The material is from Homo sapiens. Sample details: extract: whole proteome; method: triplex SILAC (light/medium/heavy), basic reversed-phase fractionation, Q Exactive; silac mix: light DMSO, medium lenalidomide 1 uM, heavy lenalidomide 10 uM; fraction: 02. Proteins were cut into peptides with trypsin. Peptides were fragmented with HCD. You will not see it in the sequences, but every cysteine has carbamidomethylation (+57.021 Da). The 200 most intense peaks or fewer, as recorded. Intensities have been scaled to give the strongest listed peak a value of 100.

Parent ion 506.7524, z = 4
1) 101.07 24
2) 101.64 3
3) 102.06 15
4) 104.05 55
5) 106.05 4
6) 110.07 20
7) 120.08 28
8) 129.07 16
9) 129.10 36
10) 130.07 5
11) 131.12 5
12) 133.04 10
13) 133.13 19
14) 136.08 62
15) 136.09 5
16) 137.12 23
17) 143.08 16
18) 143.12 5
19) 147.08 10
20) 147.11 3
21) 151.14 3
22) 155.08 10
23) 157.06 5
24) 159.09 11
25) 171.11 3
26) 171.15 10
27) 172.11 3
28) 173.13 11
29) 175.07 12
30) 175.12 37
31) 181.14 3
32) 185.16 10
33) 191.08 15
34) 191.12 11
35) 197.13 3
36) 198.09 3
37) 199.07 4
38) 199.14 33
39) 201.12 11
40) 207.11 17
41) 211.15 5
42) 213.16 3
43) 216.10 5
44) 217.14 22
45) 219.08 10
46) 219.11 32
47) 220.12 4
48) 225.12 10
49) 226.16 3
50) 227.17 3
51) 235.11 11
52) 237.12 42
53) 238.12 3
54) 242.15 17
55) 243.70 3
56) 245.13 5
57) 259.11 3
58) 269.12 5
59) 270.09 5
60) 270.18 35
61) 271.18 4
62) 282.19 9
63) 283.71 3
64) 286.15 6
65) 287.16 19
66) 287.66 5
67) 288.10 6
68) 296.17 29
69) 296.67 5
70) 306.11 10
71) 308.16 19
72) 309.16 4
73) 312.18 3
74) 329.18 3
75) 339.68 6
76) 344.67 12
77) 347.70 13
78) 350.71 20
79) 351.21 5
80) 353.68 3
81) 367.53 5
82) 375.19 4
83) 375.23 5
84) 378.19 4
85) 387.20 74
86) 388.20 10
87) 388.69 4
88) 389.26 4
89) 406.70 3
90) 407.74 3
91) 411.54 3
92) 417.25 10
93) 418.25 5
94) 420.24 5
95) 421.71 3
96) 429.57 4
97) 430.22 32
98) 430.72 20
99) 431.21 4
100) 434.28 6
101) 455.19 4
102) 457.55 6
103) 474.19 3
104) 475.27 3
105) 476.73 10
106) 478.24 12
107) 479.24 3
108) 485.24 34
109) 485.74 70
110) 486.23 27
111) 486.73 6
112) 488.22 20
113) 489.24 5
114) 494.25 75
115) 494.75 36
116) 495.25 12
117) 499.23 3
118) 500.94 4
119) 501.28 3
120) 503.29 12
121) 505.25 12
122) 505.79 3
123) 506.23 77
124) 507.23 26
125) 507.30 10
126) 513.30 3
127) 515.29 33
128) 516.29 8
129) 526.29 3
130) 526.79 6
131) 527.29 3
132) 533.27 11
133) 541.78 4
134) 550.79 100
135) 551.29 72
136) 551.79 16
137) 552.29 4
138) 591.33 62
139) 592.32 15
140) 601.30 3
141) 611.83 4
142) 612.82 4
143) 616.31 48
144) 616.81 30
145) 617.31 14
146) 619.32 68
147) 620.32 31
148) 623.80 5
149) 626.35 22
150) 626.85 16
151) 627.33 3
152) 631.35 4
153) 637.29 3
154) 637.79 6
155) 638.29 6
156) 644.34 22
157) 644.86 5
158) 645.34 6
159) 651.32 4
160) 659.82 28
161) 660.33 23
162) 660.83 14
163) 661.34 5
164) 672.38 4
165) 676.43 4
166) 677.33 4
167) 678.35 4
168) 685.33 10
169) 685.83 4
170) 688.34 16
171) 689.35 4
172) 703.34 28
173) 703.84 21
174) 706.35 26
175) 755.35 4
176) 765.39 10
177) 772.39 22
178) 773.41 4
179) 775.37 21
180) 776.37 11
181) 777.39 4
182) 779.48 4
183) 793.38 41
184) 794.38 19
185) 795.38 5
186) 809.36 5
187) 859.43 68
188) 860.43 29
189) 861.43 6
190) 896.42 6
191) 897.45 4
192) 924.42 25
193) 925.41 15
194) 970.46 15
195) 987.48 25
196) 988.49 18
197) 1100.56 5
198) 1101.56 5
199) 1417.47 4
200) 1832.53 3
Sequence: ERYGISSMIQSQEKPDR
Chance of being right: 99%
PTMs: none | Chemical formula: C84H138N26O30S | Calculated monoisotopic mass: 2022.9793 Da | Mass error: +0.6 ppm | Share of listed intensity explained: 62% | Bond coverage: 12 of 16 | Protein match: Aspartate--tRNA ligase, cytoplasmic (DARS1, P14868) | Location: 27-43 | Species: Homo sapiens
Peak assignments: 101.07 = immonium Q | 102.06 = a1 | 104.05 = immonium M | 136.08 = immonium Y | 143.12 = int(GI-CO) | 147.08 = int(SS-CO) | 157.06 = int(SS-H2O) | 171.11 = int(GI) | 173.13 = int(IS-CO) | 175.07 = int(SS) | 175.12 = y1 | 191.08 = int(SM-CO) | 198.09 = int(QS-H2O) | 201.12 = int(IS) | 216.10 = int(QS) | 217.14 = int(MI-CO) | 219.08 = int(SM) | 242.15 = int(IQ) | 245.13 = int(MI) | 269.12 = b2-NH3 | 286.15 = b2 | 288.10 = int(SSM-H2O) | 306.11 = int(SSM) | 344.67 = b6-H2O 2+ | 353.68 = b6 2+ | 367.53 = y9 3+ | 378.19 = y6-NH3 2+ | 387.20 = y3 | 421.71 = y7-NH3 2+ | 430.22 = y7 2+ | 430.72 = y7 2+ 13C | 485.24 = y8-H2O 2+ | 485.74 = y8-NH3 2+ | 486.23 = y8-NH3 2+ 13C | 486.73 = y8-NH3 2+ 13C2 | 488.22 = b4-H2O | 494.25 = y8 2+ | 494.75 = y8 2+ 13C | 495.25 = y8 2+ 13C2 | 515.29 = y4 | 541.78 = y9-H2O 2+ | 550.79 = y9 2+ | 551.29 = y9 2+ 13C | 551.79 = y9 2+ 13C2 | 552.29 = y9 2+ 13C3 | 591.33 = a5 | 592.32 = a5 13C | 601.30 = b5-H2O | 616.31 = y10 2+ | 616.81 = y10 2+ 13C | 617.31 = y10 2+ 13C2 | 619.32 = b5 | 620.32 = b5 13C | 644.34 = y5 | 645.34 = y5 13C | 659.82 = y11 2+ | 660.33 = y11 2+ 13C | 660.83 = y11 2+ 13C2 | 688.34 = b6-H2O | 689.35 = b6-H2O 13C | 703.34 = y12 2+ | 703.84 = y12 2+ 13C | 706.35 = b6 | 755.35 = b13 2+ | 765.39 = a7 | 772.39 = y6 | 775.37 = b7-H2O | 776.37 = b7-H2O 13C | 793.38 = b7 | 794.38 = b7 13C | 795.38 = b7 13C2 | 859.43 = y7 | 860.43 = y7 13C | 861.43 = y7 13C2 | 924.42 = b8 | 970.46 = y8-NH3 | 987.48 = y8 | 988.49 = y8 13C